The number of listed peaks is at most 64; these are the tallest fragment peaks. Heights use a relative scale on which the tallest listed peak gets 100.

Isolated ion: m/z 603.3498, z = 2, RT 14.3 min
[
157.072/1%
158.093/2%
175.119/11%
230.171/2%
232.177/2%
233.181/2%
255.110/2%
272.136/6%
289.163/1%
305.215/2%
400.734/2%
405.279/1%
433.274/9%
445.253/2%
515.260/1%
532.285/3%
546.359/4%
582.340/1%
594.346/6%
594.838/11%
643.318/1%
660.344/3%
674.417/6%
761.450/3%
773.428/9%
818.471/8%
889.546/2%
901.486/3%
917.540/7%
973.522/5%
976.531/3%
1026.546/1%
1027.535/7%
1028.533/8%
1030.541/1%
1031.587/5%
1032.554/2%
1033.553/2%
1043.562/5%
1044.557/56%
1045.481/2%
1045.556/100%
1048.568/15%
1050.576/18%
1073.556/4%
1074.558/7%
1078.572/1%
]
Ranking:
- [TMTpro]-QLQSGVNR, probability 0.99
Molecular formula: C44[13C]7H89N15[15N]2O16; Precursor mass error: +0.1 ppm; Backbone bonds with an ion: 7 of 7; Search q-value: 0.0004; Protein's organism: Mus musculus; Precursor neutral mass: 1204.685 Da; Order taken from the database: none
Explained peaks: 158.093 [y1-NH3], 175.119 [y1], 272.136 [y2-NH3], 289.163 [y2], 305.215 [tag ion], 405.279 [a1], 433.274 [b1], 445.253 [y4], 515.260 [y5-NH3], 532.285 [y5], 546.359 [b2], 594.346 [parent-H2O²⁺], 594.838 [parent-NH3²⁺], 643.318 [y6-NH3], 660.344 [y6], 674.417 [b3], 761.450 [b4], 773.428 [y7], 818.471 [b5], 889.546 [a6], 917.540 [b6], 1031.587 [b7]

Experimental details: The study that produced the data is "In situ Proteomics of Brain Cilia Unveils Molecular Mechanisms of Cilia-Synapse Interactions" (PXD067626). Source organism: Mus musculus. Conditions of this sample: extract: streptavidin-enriched biotinylated proteins; fraction: fraction 6. The digesting enzyme was trypsin. For these spectra the fragmentation method was HCD.